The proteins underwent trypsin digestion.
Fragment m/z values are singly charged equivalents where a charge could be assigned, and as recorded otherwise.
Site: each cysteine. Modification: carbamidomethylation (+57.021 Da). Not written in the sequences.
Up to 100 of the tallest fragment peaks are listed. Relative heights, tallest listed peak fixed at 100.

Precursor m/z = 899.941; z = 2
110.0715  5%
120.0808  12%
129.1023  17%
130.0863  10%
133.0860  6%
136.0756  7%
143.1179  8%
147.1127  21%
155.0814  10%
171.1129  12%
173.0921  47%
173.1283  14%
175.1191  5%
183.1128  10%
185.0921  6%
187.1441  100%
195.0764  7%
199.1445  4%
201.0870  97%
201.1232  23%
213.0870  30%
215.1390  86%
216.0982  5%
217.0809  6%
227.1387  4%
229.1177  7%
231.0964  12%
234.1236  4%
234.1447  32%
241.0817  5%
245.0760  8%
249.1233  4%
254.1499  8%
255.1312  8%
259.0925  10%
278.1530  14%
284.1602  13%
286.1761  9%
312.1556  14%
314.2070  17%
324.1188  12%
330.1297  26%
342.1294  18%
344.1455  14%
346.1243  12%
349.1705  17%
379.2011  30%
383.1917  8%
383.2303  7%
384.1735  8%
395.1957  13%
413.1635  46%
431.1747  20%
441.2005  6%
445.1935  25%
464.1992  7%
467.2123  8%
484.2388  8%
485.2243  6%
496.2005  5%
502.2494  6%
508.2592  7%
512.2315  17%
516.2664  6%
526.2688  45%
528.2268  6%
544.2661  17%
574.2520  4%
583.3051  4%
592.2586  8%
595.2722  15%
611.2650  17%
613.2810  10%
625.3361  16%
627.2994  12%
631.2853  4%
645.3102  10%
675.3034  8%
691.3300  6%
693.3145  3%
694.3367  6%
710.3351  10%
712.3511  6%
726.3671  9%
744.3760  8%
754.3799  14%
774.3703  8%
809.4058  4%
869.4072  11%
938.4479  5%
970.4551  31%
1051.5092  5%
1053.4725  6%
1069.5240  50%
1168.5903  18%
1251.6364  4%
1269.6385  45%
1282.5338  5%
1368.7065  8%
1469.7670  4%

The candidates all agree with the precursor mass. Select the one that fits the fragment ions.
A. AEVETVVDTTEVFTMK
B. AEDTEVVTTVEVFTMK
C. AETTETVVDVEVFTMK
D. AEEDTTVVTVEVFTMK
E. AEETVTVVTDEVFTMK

It's E: AEETVTVVTDEVFTMK.

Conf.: very strong, 99%
Fragment ions:
imm. F	120.0808
y1-H2O	129.1023
y1-NH3	130.0863
y1	147.1127
a2	173.0921
int. TV-CO	173.1283
int. TV-H2O	183.1128
int. VV	199.1445
b2	201.0870
int. TV	201.1232
int. ET-H2O	213.0870
int. TD	217.0809
int. EV	229.1177
int. ET	231.0964
int. EE-H2O	241.0817
int. DE	245.0760
int. FT	249.1233
int. EE	259.0925
y2	278.1530
b3	330.1297
int. DEV	344.1455
int. TDE	346.1243
y3	379.2011
b4-H2O	413.1635
b4	431.1747
int. VTDE	445.1935
y4-H2O	508.2592
b5-H2O	512.2315
y4	526.2688
b6-H2O	613.2810
y5	625.3361
b7-H2O	712.3511
y6	754.3799
y7	869.4072
y8	970.4551
y9-H2O	1051.5092
y9	1069.5240
y10	1168.5903
y11-H2O	1251.6364
y11	1269.6385
y12	1368.7065
y13	1469.7670